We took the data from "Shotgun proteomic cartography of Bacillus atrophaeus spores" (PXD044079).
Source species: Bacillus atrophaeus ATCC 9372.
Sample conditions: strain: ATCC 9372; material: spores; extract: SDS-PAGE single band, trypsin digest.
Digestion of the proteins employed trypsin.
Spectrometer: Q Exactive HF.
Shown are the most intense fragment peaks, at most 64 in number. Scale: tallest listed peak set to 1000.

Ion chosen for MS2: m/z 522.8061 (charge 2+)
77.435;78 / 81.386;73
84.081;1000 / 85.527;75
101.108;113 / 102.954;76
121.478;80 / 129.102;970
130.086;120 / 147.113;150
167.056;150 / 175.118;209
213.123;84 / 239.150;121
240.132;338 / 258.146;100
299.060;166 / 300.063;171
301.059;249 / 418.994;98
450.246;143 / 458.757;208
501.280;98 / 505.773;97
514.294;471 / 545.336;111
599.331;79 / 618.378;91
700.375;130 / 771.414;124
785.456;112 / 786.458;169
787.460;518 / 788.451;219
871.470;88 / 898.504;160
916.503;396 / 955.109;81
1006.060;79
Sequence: KELERLEK (strong, 95%)
PTMs: none | Molecular formula: C45H81N13O15 | Theoretical neutral mass: 1043.5975 Da | Precursor error: +0.1 ppm | Explained intensity: 62% | Bond coverage: 4 of 7 | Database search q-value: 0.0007 | Protein match: Small ribosomal subunit protein uS2 (rpsB, A0ABM5LWD6) | Location: 139-146 | Precursor neutral mass: 1043.598 Da | Residues whose order the peaks leave open: L3-E4, R5-E7
Explained peaks: 84.081 (imm. K-NH3), 101.108 (a(1)), 129.102 (y(1)-H2O), 130.086 (y(1)-NH3), 147.113 (y(1)), 240.132 (b(2)-H2O), 258.146 (b(2)), 450.246 (y(7)-NH3²⁺), 458.757 (y(7)²⁺), 514.294 (precursor-NH3²⁺), 545.336 (y(4)), 787.460 (y(6)), 898.504 (b(7)), 916.503 (y(7))